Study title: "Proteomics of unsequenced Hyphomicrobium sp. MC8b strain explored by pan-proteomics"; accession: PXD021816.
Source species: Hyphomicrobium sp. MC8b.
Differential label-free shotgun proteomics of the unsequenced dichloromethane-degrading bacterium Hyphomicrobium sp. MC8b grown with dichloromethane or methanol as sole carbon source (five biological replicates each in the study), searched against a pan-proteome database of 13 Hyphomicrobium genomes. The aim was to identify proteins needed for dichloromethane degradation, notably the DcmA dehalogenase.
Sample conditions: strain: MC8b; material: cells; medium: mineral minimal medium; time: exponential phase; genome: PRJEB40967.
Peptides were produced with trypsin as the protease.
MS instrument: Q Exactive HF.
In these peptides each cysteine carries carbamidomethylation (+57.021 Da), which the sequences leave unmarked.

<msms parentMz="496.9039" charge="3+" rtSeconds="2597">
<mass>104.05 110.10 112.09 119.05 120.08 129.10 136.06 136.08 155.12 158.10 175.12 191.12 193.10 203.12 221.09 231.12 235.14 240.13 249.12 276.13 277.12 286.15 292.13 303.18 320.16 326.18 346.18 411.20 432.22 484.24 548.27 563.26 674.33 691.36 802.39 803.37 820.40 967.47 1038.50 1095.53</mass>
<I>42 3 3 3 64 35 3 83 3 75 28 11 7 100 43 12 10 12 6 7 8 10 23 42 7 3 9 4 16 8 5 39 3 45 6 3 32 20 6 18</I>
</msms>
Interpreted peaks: no ion series assigned
Ranking: none found